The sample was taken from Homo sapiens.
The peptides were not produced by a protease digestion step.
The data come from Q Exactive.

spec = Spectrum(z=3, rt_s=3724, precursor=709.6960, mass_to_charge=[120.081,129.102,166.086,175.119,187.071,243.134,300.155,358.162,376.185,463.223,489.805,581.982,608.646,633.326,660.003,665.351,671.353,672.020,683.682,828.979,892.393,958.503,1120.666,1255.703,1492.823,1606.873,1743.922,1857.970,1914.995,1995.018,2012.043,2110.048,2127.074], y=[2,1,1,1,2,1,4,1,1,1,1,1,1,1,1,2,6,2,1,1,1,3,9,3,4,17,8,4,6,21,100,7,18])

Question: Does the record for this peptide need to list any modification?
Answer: No modification to report.

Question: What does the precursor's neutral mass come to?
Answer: 2126.066 Da. Working: subtract the proton mass 1.00728 from the m/z, then multiply by 3.

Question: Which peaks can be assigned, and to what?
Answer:
175.119	y1
1120.666	y8
1492.823	y12
1606.873	y13
1743.922	y14
1857.970	y15
1914.995	y16
2012.043	y17
671.353	y17(3+)
892.393	b9
1995.018	y17-NH3
2127.074	parent

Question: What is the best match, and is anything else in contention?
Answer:
  DPGNHNSGIDLLRTYLWR | 0.99